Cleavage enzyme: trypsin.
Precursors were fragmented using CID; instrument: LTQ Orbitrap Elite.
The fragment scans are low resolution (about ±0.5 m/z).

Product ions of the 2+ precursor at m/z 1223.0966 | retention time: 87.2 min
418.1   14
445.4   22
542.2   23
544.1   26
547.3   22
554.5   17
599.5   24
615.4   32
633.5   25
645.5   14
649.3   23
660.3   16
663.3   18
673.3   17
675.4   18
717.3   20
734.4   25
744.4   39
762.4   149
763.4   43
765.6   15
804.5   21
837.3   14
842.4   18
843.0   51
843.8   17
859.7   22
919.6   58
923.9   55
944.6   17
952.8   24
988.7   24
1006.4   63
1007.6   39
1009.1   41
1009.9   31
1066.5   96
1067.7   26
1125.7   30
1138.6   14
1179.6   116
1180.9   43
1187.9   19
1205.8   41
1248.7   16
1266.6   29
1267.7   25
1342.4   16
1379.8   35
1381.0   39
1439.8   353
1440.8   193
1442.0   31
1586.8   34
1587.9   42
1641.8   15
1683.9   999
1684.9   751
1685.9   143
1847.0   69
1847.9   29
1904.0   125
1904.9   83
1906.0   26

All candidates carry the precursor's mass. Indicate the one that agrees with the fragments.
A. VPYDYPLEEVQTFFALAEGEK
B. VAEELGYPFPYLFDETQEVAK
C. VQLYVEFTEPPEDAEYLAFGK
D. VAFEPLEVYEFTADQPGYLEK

Answer B: VAEELGYPFPYLFDETQEVAK. Matched b and y fragment ions: 3 for A, 23 for B, 0 for C and 1 for D.

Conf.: confident, 99%
Peak annotations: {"y6": 675.4, "y7": 804.5, "y8": 919.6, "y9": 1066.5, "y10": 1179.6, "y12": 1439.8, "y13": 1586.8, "y14": 1683.9, "y15": 1847.0, "y15++": 923.9, "y16": 1904.0, "y17++": 1009.1, "b5": 542.2, "b6": 599.5, "b7": 762.4, "b9": 1006.4, "b11": 1266.6, "b12": 1379.8, "b14": 1641.8, "b7-H2O": 744.4, "b11-H2O": 1248.7, "a7": 734.4, "b7 M+1": 763.4, "b9 M+1": 1007.6, "y9 M+1": 1067.7, "b11 M+1": 1267.7, "y12 M+1": 1440.8, "y13 M+1": 1587.9, "y14 M+1": 1684.9, "y15 M+1": 1847.9, "y16 M+1": 1904.9}